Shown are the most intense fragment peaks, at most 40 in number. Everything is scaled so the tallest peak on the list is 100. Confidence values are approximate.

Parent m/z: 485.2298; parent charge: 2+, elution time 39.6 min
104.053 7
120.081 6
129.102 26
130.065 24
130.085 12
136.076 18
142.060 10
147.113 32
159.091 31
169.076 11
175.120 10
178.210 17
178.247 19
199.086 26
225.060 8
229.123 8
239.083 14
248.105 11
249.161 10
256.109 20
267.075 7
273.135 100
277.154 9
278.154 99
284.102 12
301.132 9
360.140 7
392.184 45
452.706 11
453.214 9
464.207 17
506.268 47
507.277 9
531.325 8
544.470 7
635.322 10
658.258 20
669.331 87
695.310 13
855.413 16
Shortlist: {"NWYLDMK": "confident, 98%"}
Modified residues: none; Calculated monoisotopic mass: 968.4426 Da; Share of listed intensity explained: 65%; Neutral mass: 968.445 Da
Assignments: 147.113 y1, 278.154 y2, 506.268 y4, 669.331 y5, 855.413 y6, 301.132 b2, 129.102 y1-H2O, 130.085 y1-NH3, 284.102 b2-NH3, 273.135 a2, 249.161 internal-YL-CO, 277.154 internal-YL, 392.184 internal-YLD, 104.053 M immonium, 136.076 Y immonium, 159.091 W immonium

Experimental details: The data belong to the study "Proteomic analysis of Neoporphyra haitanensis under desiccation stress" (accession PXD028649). Origin (species): Pyropia haitanensis. Recorded for this sample: material: thalli; treatment: hydrated (control). Peptides were generated by digestion with trypsin. Instrument and fragmentation method: Orbitrap Fusion Lumos, HCD.